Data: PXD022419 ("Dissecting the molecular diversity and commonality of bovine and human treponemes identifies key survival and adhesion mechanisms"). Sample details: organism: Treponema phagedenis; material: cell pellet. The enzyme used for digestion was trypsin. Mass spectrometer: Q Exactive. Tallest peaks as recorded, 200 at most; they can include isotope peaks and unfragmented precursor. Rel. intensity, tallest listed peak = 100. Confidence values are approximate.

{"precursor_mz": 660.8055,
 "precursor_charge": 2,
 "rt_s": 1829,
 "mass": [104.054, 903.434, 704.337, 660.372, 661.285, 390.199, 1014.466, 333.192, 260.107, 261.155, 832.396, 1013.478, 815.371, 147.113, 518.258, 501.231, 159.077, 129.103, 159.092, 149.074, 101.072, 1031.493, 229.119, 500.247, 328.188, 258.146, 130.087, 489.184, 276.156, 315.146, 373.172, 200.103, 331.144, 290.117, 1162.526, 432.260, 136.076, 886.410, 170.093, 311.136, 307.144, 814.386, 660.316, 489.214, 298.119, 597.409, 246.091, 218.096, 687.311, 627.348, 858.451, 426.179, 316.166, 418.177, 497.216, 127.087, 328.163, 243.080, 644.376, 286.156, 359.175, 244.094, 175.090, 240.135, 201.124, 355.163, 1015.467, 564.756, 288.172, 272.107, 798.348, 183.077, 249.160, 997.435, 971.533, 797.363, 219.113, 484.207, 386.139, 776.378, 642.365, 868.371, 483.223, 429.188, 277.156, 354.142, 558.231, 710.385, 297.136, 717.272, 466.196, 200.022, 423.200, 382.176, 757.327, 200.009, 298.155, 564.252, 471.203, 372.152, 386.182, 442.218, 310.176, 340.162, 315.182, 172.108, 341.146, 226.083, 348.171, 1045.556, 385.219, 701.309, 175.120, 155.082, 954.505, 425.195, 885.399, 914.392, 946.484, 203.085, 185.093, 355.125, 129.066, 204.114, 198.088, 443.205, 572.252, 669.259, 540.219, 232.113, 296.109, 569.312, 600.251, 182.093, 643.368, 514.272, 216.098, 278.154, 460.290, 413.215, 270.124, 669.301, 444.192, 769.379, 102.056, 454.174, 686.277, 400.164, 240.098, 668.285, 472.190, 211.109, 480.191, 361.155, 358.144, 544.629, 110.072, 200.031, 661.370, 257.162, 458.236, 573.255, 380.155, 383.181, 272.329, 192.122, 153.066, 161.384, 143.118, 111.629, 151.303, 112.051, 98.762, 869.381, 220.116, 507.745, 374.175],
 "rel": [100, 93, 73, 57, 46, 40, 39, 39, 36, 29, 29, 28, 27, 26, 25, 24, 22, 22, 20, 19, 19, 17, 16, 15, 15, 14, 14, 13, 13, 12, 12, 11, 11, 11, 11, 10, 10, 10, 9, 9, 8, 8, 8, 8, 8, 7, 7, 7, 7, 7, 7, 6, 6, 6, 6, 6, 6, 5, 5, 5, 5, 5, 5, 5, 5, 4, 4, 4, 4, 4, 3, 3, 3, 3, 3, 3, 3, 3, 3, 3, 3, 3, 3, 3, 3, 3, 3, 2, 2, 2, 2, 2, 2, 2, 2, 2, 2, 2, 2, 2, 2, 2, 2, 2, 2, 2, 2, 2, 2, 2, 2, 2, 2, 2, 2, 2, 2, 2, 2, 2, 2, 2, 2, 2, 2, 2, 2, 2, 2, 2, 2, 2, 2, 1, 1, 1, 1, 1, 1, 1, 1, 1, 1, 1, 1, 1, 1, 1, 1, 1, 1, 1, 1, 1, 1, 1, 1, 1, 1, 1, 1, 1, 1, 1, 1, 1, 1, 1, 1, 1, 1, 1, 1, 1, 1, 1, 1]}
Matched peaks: imm(M) = 104.054, y7 = 903.434, y5 = 704.337, y3 = 390.199, y8-NH3 = 1014.466, int. MQ = 260.107, y6 = 832.396, y8-H2O = 1013.478, y6-NH3 = 815.371, y1 = 147.113, y4 = 518.258, y4-NH3 = 501.231, b2 = 159.077, y1-H2O = 129.103, imm(W) = 159.092, imm(Q) = 101.072, y8 = 1031.493, y4-H2O = 500.247, y2-H2O = 258.146, y1-NH3 = 130.087, y2 = 276.156, int. QW = 315.146, y3-NH3 = 373.172, int. QA = 200.103, int. AMQ = 331.144, b3 = 290.117, y9 = 1162.526, y7-NH3 = 886.410, y6-H2O = 814.386, b5 = 489.214, y5-NH3 = 687.311, b4 = 418.177, int. QAQ = 328.163, int. NE = 244.094, int. AM-CO = 175.090, y8-NH3 M+1 = 1015.467, b3-H2O = 272.107, int. WQN = 429.188, y2 M+1 = 277.156, int. QNE-H2O = 354.142, int. WQNE = 558.231, b5-H2O = 471.203, int. QNE = 372.152, int. AQW = 386.182, int. QA-CO = 172.108, int. NE-H2O = 226.083, b8-NH3 = 914.392, int. AM = 203.085, int. QWQ = 443.205, int. MQ-CO = 232.113, b6-NH3 = 600.251, int. NE-CO = 216.098, imm(E) = 102.056, b4-H2O = 400.164, b5-NH3 = 472.190, y3-NH3 M+1 = 374.175
Peptide candidates:
1) SAMQAQWQNEK - firm, 99%
Modified residues: none | Elemental formula: C55H85N17O19S | Mass error: +2.7 ppm | Backbone bonds with an ion: 9 of 10 | Protein: Chaperone protein ClpB (clpB, A0AAE6ITN5) | Residues: 456-466 | Measured neutral mass: 1319.596 Da | Order taken from the database: S1-A2